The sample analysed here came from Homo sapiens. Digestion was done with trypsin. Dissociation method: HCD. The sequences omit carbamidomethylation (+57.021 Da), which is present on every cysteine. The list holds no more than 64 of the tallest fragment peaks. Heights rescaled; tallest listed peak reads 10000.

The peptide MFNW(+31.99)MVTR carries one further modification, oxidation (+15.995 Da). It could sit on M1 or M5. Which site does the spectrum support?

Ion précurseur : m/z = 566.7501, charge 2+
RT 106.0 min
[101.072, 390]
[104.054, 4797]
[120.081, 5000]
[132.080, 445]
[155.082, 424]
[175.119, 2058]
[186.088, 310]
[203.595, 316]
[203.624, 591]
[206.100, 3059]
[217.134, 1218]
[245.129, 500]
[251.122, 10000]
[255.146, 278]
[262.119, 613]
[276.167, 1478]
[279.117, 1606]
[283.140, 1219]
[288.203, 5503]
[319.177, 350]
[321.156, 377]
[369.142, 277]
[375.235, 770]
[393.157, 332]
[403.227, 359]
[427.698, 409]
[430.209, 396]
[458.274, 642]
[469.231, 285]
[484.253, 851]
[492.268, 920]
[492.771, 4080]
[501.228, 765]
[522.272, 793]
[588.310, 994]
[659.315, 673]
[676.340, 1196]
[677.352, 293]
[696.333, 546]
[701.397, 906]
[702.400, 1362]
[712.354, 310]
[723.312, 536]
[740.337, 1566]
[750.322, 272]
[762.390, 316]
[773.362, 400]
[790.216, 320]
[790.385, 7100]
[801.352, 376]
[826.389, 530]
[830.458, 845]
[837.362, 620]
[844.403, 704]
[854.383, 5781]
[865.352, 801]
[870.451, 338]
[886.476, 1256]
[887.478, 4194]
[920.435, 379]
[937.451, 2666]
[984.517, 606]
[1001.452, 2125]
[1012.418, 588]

MFNW(+31.99)M(+15.99)VTR, with M5 as the site. Ion evidence (b2 at 279.117, y6 at 854.383 and y7 at 1001.452) fits M5, not M1.

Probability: 90%
Fragment annotation:
imm M	104.054
imm F	120.081
y1	175.119
a2	251.122
FN internal	262.119
y2	276.167
b2	279.117
y3	375.235
b3	393.157
y6++	427.698
y4-CH4SO	458.274
y7-CH4SO++	469.231
y7++	501.228
y4	522.272
y5-CH4SO	676.340
y5-NH3	723.312
y5	740.337
y6-CH4SO	790.385
y6-NH3	837.362
y6	854.383
y7-CH4SO	937.451
y7	1001.452